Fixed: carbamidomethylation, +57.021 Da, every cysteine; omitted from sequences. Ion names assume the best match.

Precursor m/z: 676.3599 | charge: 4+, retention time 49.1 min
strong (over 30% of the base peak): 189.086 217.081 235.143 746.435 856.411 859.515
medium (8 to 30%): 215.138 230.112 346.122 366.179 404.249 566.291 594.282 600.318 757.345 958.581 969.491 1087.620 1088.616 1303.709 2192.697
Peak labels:
* 189.086 = TS internal
* 215.138 = LT internal
* 217.081 = SE internal
* 230.112 = TQ internal
* 235.143 = a2
* 346.122 = SEE internal
* 404.249 = y3
* 600.318 = y10-NH3²⁺
* 746.435 = y6
* 757.345 = b6
* 856.411 = b7
* 859.515 = y7
* 958.581 = y8
* 969.491 = b8
* 1087.620 = y9
* 1088.616 = y9 isotope
* 1303.709 = y11
Ranked matches:
1. YVDLHEVISELTSEEVITQIKEK | probable
Formula: C120H196N28O42; Mass error: +1.6 ppm; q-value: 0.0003; Measured neutral mass: 2701.410 Da

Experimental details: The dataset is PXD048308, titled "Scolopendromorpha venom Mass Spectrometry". The proteins underwent trypsin digestion. The instrument was Q Exactive HF.